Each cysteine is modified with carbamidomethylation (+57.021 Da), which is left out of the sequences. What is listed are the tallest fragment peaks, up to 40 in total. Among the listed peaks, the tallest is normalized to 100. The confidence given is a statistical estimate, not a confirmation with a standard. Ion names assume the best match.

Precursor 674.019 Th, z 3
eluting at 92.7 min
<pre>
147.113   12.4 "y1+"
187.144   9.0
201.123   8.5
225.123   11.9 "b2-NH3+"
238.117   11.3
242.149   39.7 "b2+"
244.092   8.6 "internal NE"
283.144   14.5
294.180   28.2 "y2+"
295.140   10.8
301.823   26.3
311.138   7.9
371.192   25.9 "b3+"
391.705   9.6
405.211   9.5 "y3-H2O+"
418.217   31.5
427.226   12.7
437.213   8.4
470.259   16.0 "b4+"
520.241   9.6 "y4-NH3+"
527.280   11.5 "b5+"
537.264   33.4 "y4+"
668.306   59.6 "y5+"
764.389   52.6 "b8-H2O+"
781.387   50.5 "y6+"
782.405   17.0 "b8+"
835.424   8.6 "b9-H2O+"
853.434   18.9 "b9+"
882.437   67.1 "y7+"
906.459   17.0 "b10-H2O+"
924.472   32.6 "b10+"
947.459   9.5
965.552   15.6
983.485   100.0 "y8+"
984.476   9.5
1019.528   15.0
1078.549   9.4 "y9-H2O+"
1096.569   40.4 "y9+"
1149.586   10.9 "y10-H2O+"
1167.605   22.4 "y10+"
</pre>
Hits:
  IQEVGPGTAALTTLMNEFK (prob. 99%)
Elemental formula: C89H146N22O29S | Explained intensity: 78% | Cleavages seen: 14 of 18 | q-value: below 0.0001 | Measured neutral mass: 2019.035 Da | Order not fixed by the main ion series: I1-Q2, P6-T8, N16-E17

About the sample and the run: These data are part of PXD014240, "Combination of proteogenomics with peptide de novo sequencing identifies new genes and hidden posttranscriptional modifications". Derived from Sordaria macrospora. Protease: trypsin.